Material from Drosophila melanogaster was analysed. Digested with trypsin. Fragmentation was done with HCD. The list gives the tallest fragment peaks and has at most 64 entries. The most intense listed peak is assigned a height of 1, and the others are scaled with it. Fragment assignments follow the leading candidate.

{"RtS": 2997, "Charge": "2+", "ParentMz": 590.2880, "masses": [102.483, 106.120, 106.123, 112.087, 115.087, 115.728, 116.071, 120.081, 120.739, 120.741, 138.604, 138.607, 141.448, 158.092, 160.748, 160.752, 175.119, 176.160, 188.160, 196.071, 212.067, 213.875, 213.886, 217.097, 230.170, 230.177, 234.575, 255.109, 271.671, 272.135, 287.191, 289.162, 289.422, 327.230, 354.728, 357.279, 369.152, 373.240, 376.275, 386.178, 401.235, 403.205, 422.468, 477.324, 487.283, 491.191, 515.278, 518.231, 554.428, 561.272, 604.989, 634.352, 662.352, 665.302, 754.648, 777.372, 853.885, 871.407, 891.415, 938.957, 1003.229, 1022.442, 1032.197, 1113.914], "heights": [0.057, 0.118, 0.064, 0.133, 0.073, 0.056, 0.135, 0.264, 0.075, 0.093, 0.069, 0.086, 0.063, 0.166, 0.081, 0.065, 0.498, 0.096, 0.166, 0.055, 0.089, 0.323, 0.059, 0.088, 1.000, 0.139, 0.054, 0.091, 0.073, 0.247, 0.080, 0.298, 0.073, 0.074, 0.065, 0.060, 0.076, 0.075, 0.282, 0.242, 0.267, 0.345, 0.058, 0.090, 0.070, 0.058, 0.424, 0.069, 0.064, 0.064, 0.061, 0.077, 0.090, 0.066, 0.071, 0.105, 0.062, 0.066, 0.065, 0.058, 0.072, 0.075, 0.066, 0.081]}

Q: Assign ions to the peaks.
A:
mz,ion
230.17,whole tag
175.12,y1
515.28,b4
403.21,y3
289.16,y2
401.24,b3
120.08,imm. F
272.14,y2-NH3
386.18,y3-NH3
158.09,y1-NH3
112.09,imm. R-NH3
777.37,b6
662.35,b5
287.19,b1
634.35,a5
373.24,a3
487.28,a4
518.23,y4
665.30,y5
891.42,b7
491.19,internal NFN(deam)N

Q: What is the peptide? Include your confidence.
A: (tmt)-GGGNFN(deam)NNR
Match confidence: secure, 99%
Could also be: none close

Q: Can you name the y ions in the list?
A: y1, y2, y3, y4 and y5.

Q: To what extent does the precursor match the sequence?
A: The deviation from the calculated m/z of 590.2888 is -1.4 ppm.

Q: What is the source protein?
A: Heterogeneous nuclear ribonucleoprotein A1 (Hrb98DE, P07909), residues 321 to 329 (other genes whose proteins hold it: 3).